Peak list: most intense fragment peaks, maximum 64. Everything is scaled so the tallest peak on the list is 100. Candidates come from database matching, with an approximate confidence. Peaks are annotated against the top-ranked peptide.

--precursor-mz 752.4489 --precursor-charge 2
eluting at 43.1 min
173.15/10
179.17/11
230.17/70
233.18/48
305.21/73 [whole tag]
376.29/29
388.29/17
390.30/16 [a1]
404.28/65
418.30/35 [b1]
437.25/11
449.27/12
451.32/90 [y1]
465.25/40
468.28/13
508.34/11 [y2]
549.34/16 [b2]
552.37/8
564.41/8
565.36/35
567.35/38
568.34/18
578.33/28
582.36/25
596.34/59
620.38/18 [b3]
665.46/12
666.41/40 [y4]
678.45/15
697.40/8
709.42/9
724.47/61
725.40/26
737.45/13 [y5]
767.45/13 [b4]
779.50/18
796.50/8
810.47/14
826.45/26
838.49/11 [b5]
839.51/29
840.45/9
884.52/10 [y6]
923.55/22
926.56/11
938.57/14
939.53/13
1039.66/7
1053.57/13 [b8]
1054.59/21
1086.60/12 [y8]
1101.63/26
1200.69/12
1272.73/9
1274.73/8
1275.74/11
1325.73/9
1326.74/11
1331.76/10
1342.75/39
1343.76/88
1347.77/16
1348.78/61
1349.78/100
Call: [TMTpro]-IMAFAGTGK[TMTpro]
P(correct): 70%
Other possibilities: [TMTpro]-IMAFATGGK[TMTpro] (30%)
These differ by one swap of neighbours.

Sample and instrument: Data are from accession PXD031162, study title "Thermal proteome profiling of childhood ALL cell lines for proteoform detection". Derived from Homo sapiens. Conditions of this sample: material: cells; health: childhood B cell precursor acute lymphoblastic leukemia; extract: soluble protein after heat treatment; fraction: 56. The peptides result from digestion with trypsin. For these measurements the instrument was Q Exactive HF and fragmentation was done by HCD.